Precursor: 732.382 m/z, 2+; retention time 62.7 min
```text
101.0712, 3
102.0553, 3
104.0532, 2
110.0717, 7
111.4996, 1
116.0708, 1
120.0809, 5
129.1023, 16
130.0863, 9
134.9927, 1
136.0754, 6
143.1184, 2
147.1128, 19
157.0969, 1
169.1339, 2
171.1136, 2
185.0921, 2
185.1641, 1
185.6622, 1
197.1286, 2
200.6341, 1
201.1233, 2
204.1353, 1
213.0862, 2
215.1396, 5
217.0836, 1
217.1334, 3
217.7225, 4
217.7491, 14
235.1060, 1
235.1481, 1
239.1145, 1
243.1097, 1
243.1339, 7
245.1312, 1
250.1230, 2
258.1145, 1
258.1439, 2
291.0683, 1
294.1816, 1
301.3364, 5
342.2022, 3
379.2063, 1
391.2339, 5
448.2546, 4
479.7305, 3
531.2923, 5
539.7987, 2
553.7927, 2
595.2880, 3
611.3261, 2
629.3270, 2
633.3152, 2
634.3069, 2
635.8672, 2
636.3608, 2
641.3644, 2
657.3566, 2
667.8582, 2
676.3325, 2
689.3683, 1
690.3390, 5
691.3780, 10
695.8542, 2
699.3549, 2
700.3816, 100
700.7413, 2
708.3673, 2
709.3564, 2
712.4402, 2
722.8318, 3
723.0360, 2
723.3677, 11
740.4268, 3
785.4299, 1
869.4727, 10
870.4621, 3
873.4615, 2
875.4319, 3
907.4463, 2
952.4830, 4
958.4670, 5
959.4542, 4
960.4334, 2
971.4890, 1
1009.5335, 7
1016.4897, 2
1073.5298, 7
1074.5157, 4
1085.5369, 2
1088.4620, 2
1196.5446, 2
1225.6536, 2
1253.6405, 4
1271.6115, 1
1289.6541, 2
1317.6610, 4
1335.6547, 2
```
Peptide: ELIREVEM[Oxidation]GPFK
How sure: firm
Alternatives: -
PTMs: oxidation on M8; Chemical formula: C65H106N16O20S; Bond coverage: 9 of 11; Protein's organism: Mus musculus; Residues the ladder does not order: I3-E5
Peak assignments:
ion	m/z
a1	102.0553
imm(M)	104.0532
imm(F)	120.0809
y1-H2O	129.1023
y1-NH3	130.0863
y1	147.1128
a2	215.1396
b2	243.1339
y2	294.1816
y3	391.2339
y4	448.2546
y5-CH4SO	531.2923
y5	595.2880
y10 2+	611.3261
b5	641.3644
y11 2+	667.8582
parent-CH4SO 2+	700.3816
a6	712.4402
parent-H2O 2+	723.3677
b6	740.4268
b7	869.4727
b9-CH4SO	1009.5335
b9	1073.5298
a11	1289.6541
b11	1317.6610

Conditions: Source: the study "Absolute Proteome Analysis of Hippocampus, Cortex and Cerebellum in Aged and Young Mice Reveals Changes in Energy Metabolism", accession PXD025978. This sample is of Mus musculus origin. The sample: strain: C57BL/10J; extract: SDS lysate, MED FASP LysC and trypsin digest. Proteins were digested with trypsin. Run on Q Exactive HF, fragmented with HCD.